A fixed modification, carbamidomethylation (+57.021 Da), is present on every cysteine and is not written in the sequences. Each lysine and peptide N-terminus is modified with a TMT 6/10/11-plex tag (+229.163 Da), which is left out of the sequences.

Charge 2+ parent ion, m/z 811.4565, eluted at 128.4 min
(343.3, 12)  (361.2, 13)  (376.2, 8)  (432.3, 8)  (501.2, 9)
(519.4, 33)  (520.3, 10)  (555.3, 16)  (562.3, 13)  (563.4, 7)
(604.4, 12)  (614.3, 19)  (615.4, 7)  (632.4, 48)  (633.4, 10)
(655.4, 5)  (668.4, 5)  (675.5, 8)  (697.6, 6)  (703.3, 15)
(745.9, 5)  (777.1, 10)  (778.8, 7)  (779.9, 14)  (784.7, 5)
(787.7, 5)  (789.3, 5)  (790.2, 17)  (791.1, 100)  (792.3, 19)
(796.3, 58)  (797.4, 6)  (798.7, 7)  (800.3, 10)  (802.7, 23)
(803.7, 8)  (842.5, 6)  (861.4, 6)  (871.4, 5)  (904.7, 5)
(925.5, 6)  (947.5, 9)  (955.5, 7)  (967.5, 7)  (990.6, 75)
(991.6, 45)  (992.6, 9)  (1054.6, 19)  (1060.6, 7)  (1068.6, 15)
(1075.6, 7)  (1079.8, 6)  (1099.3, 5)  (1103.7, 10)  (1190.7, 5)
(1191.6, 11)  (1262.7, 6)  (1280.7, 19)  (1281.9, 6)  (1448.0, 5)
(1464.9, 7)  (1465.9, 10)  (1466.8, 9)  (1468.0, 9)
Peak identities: 376.2 -> y1, 562.3 -> y3, 675.5 -> y4, 990.6 -> y7, 1103.7 -> y8, 1190.7 -> y9, 361.2 -> b1, 432.3 -> b2, 519.4 -> b3, 632.4 -> b4, 947.5 -> b7, 1060.6 -> b8, 501.2 -> b3-H2O, 614.3 -> b4-H2O, 604.4 -> a4, 802.7 -> parent-H2O(2+), 520.3 -> b3 13C, 633.4 -> b4 13C, 991.6 -> y7 13C
ID: MASIPSMIGEK
Probability: 0.99
Modifications: only the fixed ones
Formula: C65[13C]8H126N14[15N]2O20S2
Residues the ladder does not order: P5-M7, G9-E10

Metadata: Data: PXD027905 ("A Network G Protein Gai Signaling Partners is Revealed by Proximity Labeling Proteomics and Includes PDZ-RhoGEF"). Material from Homo sapiens was analysed. Proteolysis was carried out with trypsin. Recorded with CID fragmentation (instrument: Orbitrap Fusion). Low-resolution MS/MS; allow 0.5 m/z on fragment masses.